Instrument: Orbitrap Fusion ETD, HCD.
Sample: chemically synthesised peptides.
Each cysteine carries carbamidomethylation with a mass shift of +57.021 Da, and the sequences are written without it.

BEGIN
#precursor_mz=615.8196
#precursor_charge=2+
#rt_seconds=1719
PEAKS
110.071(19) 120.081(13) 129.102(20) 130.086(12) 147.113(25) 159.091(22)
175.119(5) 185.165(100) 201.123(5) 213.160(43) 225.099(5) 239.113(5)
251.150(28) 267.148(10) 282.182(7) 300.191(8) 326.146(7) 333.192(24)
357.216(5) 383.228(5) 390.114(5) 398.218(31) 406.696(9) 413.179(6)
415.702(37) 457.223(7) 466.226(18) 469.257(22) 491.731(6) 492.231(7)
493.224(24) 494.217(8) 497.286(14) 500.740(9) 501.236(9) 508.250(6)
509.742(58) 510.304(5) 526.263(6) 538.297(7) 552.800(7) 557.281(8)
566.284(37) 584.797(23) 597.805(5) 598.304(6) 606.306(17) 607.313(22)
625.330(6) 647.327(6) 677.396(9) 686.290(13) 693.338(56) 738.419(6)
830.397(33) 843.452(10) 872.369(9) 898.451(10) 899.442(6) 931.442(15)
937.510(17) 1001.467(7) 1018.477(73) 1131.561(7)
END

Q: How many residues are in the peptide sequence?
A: 10 residues in total.

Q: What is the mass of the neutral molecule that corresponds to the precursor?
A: 1229.625 Da, which is the difference m/z − 1.00728 multiplied by 2.

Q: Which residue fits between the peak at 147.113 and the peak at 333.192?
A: Observed difference: 186.079. Matching residue: tryptophan (W). Residue mass: 186.079.

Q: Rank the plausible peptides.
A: VLSTHSLCWK (confidence 99%)

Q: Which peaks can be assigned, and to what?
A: imm. H = 110.07 | y1-H2O = 129.10 | y1-NH3 = 130.09 | y1 = 147.11 | imm. W = 159.09 | a2 = 185.17 | LS internal = 201.12 | b2 = 213.16 | HS internal = 225.10 | TH internal = 239.11 | b3-H2O = 282.18 | b3 = 300.19 | STH internal = 326.15 | y2 = 333.19 | b4-H2O = 383.23 | y6-H2O++ = 406.70 | STHS internal = 413.18 | y6++ = 415.70 | y7-H2O++ = 457.22 | y7++ = 466.23 | y3 = 493.22 | y8-H2O++ = 500.74 | y8-H2O++ isotope = 501.24 | y8++ = 509.74 | a5 = 510.30 | b5 = 538.30 | y9-H2O++ = 557.28 | y9++ = 566.28 | y4 = 606.31 | b6 = 625.33 | y5 = 693.34 | b7 = 738.42 | y6 = 830.40 | b8 = 898.45 | b8 isotope = 899.44 | y7 = 931.44 | y8 = 1018.48 | y9 = 1131.56

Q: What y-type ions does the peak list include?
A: y1, y2, y3, y4, y5, y6, y7, y8 and y9.

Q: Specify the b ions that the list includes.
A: b2, b3, b5, b6, b7 and b8.

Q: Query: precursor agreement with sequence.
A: The expected m/z is 615.8186, making the error +1.6 ppm.

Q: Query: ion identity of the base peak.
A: m/z 185.165 is identified as a2, representing the first 2 residues (VL), charge 1+, minus CO.